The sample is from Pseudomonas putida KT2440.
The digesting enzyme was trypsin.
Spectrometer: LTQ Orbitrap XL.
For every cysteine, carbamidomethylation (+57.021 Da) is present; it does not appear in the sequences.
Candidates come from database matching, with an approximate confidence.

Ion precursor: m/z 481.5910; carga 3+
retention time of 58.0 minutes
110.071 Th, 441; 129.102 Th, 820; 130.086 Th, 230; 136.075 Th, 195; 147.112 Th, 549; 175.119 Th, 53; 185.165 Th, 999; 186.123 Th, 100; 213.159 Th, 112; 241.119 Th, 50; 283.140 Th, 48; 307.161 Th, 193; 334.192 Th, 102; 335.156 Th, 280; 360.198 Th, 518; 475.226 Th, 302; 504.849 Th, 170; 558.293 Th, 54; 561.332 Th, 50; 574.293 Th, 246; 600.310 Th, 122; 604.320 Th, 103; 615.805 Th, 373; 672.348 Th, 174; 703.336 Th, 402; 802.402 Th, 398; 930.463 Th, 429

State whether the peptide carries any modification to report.
No, none.

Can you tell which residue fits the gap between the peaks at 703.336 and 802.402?
They sit 99.066 apart, and that matches valine (V) (residue mass 99.068).

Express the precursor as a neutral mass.
M = (m/z − 1.00728) × 3 = 1441.751 Da.

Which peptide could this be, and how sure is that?
VLDGKQVEVDGQR
Confidence: 99%

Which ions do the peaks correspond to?
175.119 y(1), 360.198 y(3), 475.226 y(4), 574.293 y(5), 703.336 y(6), 802.402 y(7), 930.463 y(8), 558.293 y(10)(2+), 615.805 y(11)(2+), 672.348 y(12)(2+), 213.159 b(2), 185.165 a(2), 186.123 int. GK

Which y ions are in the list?
y1, y3, y4, y5, y6, y7, y8, y10, y11 and y12.

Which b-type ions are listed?
b2.

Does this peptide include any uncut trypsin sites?
After K5; 1 in total.